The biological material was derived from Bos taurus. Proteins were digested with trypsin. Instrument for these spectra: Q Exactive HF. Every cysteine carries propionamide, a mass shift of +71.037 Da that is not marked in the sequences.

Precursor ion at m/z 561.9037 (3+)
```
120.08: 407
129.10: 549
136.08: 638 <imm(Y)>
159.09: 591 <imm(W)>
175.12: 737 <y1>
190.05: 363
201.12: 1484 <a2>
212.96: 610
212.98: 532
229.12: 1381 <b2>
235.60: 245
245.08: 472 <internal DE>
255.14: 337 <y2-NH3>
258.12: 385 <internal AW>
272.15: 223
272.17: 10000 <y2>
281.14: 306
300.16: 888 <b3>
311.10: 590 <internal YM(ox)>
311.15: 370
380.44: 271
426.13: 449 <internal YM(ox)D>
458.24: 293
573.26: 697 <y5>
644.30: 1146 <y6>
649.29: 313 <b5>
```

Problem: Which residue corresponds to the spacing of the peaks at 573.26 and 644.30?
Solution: Spacing 71.04 -> alanine (A), residue mass 71.04.

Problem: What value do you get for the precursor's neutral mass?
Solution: The calculation (m/z − 1.00728) × 3 returns 1682.689 Da.

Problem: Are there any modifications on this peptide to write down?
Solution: Yes, the following: oxidation on M6.

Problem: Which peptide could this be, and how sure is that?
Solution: VEAWYM(ox)DEAADDPR
P(correct): 99%

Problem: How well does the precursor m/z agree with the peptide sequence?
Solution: Error +0.6 ppm vs. calculated m/z 561.9034.